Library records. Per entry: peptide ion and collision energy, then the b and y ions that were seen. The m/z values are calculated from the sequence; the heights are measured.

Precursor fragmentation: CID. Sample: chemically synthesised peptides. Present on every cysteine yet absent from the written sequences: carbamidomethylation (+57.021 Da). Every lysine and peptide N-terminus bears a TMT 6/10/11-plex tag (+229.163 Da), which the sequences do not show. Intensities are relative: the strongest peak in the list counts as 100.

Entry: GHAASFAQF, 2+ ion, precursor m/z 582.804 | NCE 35
-----
283.666/1 b4(2+)
294.145/4 y2
327.182/2 b5(2+)
365.182/2 y3
400.716/7 b6(2+)
424.251/3 b2
436.235/23 b7(2+)
495.288/3 b3
500.264/100 b8(2+)
512.250/2 y4
566.325/9 b4
653.357/5 b5
800.425/8 b6
871.462/19 b7
-----

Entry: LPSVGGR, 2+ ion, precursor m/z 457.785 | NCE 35
-----
175.119/10 y1
232.140/1 y2
286.661/1 y6(2+)
289.162/2 y3
343.254/59 b1
388.230/2 y4
440.307/11 b2
475.262/2 y5
527.339/8 b3
572.315/100 y6
626.407/17 b4
683.429/10 b5
740.450/17 b6
-----

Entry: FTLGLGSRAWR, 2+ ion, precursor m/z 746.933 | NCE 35
-----
361.198/12 y2
377.239/59 b1
432.235/35 y3
478.286/41 b2
508.293/41 y9(2+)
531.319/35 b8(2+)
558.817/18 y10(2+)
566.837/24 b9(2+)
588.336/12 y4
591.370/35 b3
648.392/41 b4
659.877/94 b10(2+)
675.369/24 y5
732.390/59 y6
761.476/35 b5
818.497/24 b6
845.474/12 y7
902.495/35 y8
905.529/12 b7
1015.580/18 y9
1061.630/29 b8
1116.627/71 y10
1132.668/12 b9
1318.747/100 b10
-----

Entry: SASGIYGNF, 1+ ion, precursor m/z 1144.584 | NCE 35
-----
388.239/10 b2
475.271/17 b3
500.214/2 y4
532.293/50 b4
645.377/86 b5
757.352/2 y7
808.440/80 b6
828.389/3 y8
865.462/38 b7
979.505/100 b8
-----

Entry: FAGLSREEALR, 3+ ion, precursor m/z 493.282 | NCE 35
-----
175.119/23 y1
288.203/3 y2
359.240/19 y3
377.239/14 b1
387.217/5 y6(2+)
430.733/2 y7(2+)
431.261/23 b6(2+)
448.276/5 b2
487.275/53 y8(2+)
488.283/16 y4
505.297/24 b3
515.786/10 y9(2+)
551.304/14 y10(2+)
560.303/42 b8(2+)
595.822/67 b9(2+)
617.325/23 y5
618.381/27 b4
652.364/100 b10(2+)
705.413/7 b5
773.426/4 y6
861.514/2 b6
1190.637/2 b9
-----

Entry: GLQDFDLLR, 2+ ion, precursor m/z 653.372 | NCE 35
-----
287.192/4 b1
288.203/2 y2
400.276/7 b2
401.287/80 y3
510.280/4 y8(2+)
516.314/3 y4
528.334/10 b3
643.361/79 b4
663.382/65 y5
778.409/4 y6
790.430/5 b5
905.457/100 b6
906.468/53 y7
1018.541/18 b7
1019.552/15 y8
1131.625/18 b8
-----

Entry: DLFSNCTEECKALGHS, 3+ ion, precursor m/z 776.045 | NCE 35
-----
300.130/11 y3
345.197/21 b1
458.281/11 b2
484.251/11 y5
501.274/11 y7(2+)
565.795/11 y8(2+)
605.350/16 b3
630.316/5 y9(2+)
680.840/16 y10(2+)
692.382/16 b4
760.855/26 y11(2+)
806.425/16 b5
841.509/11 y6
861.393/11 y13(2+)
921.942/47 b11(2+)
934.927/11 y14(2+)
957.461/84 b12(2+)
966.455/16 b6
991.469/21 y15(2+)
1001.540/11 y7
1014.003/58 b13(2+)
1042.513/100 b14(2+)
1067.503/11 b7
1196.546/5 b8
1325.588/5 b9
-----

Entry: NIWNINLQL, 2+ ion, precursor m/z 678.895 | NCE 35
-----
260.160/25 y2
373.245/8 y3
457.297/17 b2
487.287/33 y4
600.372/17 y5
643.377/29 b3
714.414/12 y6
757.419/25 b4
870.503/100 b5
900.494/8 y7
984.546/46 b6
1097.630/75 b7
-----

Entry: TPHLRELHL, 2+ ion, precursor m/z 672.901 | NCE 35
-----
269.161/11 y2
331.218/35 b1
382.245/4 y3
417.761/5 b5(2+)
428.271/2 b2
459.269/2 y7(2+)
482.282/17 b6(2+)
507.796/10 y8(2+)
511.287/4 y4
538.824/19 b7(2+)
565.330/9 b3
607.354/100 b8(2+)
667.389/4 y5
678.414/4 b4
780.473/6 y6
834.515/4 b5
917.532/5 y7
963.557/8 b6
1014.584/97 y8
1076.641/16 b7
-----

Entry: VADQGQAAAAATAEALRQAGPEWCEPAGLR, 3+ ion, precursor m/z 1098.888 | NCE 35
-----
329.239/3 b1
400.276/3 b2
513.314/17 y5
515.303/29 b3
642.357/2 y6
643.361/6 b4
700.383/3 b5
802.388/3 y7
813.894/2 y14(2+)
828.441/7 b6
870.436/2 y15(2+)
899.478/6 b7
905.954/19 y16(2+)
912.992/9 b17(2+)
970.516/8 b8
977.021/5 b18(2+)
988.467/17 y8
1005.994/4 y18(2+)
1012.540/5 b19(2+)
1041.553/16 b9
1056.518/6 y19(2+)
1112.590/5 b10
1127.555/5 y21(2+)
1154.098/14 b22(2+)
1163.074/6 y22(2+)
1183.627/4 b11
1198.592/11 y23(2+)
1214.562/6 y10
1234.111/15 y24(2+)
1247.138/2 b23(2+)
1271.584/9 y11
1284.675/2 b12
1298.140/7 y25(2+)
1327.153/25 b24(2+)
1342.621/6 y12
1355.712/2 b13
1390.680/100 y27(2+)
1391.674/55 b25(2+)
1440.201/4 b26(2+)
1448.194/23 y28(2+)
1470.679/4 y13
1475.719/6 b27(2+)
1483.712/54 y29(2+)
1484.754/11 b14
1504.230/4 b28(2+)
1555.791/3 b15
1560.772/8 b29(2+)
1668.875/2 b16
-----